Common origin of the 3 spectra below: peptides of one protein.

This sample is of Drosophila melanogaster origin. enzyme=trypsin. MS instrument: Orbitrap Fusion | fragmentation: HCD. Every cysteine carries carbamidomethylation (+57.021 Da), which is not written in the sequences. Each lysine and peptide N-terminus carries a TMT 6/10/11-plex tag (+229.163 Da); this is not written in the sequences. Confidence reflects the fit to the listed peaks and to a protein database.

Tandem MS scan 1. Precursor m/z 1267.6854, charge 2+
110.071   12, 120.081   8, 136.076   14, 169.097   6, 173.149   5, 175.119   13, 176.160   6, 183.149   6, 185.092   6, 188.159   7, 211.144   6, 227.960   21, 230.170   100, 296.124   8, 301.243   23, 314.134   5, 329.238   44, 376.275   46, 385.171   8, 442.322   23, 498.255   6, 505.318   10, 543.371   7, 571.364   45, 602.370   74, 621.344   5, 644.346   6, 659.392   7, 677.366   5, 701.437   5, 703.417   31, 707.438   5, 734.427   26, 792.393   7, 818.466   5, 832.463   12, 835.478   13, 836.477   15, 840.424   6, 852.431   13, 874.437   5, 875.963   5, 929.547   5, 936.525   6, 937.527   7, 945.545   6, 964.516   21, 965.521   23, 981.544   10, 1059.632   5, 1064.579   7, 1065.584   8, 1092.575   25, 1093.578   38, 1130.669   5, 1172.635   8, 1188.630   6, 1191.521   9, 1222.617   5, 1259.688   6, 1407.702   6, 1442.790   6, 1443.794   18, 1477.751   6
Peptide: VLEYTEQPSEALLETPEK
Confidence: near certain, 99%
Identified fragments: whole tag at 230.17; y3 at 602.37; y1 at 376.28; b3 at 571.36; b1 at 329.24; y4 at 703.42; b4 at 734.43; b7 at 1092.58; b6 isotope at 965.52; b2 at 442.32; a1 at 301.24; b6 at 964.52; imm. Y at 136.08; b5 at 835.48; y5 at 832.46; y2 at 505.32; int(PSEA) at 385.17; a7 isotope at 1065.58; int(PSE-H2O) at 296.12; a3 at 543.37; a7 at 1064.58; a6 isotope at 937.53; int(PSEAL) at 498.26; a6 at 936.53; int(PS) at 185.09; y11 at 1442.79; y6 at 945.55; int(PSE) at 314.13; y9-NH3(2+) at 621.34

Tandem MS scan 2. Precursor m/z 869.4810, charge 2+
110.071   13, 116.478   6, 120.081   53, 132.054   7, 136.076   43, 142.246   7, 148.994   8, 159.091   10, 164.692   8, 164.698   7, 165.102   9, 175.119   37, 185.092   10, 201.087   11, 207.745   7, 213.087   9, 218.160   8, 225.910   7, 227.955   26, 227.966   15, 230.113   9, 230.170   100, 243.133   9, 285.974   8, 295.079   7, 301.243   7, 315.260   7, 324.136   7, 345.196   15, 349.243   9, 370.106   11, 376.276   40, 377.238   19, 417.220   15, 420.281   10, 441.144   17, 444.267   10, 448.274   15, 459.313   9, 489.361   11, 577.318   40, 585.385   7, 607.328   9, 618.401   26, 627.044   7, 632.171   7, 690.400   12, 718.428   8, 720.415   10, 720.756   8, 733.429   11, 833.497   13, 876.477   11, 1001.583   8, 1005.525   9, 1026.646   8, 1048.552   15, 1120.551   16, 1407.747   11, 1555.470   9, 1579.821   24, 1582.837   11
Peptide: FAELWEDELK
Confidence: near certain, 99%
Identified fragments: whole tag at 230.17; imm. F at 120.08; y1 at 376.28; b3 at 577.32; y3 at 618.40; b1 at 377.24; b7 at 1120.55; b2 at 448.27; y6 at 1048.55; b4 at 690.40; y2 at 489.36; b5 at 876.48; y4 at 733.43; imm. W at 159.09; a2 at 420.28; a1 at 349.24; b6 at 1005.53

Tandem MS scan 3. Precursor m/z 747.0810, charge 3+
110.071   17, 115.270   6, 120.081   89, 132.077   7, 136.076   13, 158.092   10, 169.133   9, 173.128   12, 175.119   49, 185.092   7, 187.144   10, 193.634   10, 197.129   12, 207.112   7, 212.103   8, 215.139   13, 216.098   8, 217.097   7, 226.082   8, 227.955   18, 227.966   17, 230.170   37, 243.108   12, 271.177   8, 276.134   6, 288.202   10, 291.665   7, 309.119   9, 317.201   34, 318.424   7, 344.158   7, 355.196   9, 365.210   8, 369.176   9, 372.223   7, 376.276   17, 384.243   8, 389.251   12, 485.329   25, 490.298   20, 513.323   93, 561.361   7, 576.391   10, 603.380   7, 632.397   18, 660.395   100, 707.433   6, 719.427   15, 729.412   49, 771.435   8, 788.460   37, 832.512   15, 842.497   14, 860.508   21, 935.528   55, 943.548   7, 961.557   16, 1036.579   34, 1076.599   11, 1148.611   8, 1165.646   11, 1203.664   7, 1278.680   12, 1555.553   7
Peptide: SPVFSLTNQTFQGLTTIR
Confidence: near certain, 99%
Identified fragments: b4 at 660.40; b3 at 513.32; imm. F at 120.08; y8 at 935.53; y1 at 175.12; b5-H2O at 729.41; y7 at 788.46; whole tag at 230.17; b1 at 317.20; y9 at 1036.58; a3 at 485.33; b6 at 860.51; y4 at 490.30; a4 at 632.40; b7 at 961.56; a6 at 832.51; b6-H2O at 842.50; int(LT) at 215.14; y11 at 1278.68; int(PV) at 197.13; int(NQ) at 243.11; y3 at 389.25; y2 at 288.20; int(LT-CO) at 187.14; y1-NH3 at 158.09; int(PV-CO) at 169.13; int(TN) at 216.10; y7-NH3 at 771.44; y2-NH3 at 271.18; y3-NH3 at 372.22; y5 at 603.38; b7-H2O at 943.55; b9 at 1203.66; int(TNQ) at 344.16; int(FQ) at 276.13

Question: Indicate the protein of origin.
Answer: LD17001p (rdog, Q961D3).

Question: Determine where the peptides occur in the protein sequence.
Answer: FAELWEDELK (62-71), SPVFSLTNQTFQGLTTIR (953-970), VLEYTEQPSEALLETPEK (1068-1085).

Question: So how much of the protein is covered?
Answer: covered=46; length=1374 residues; coverage=3%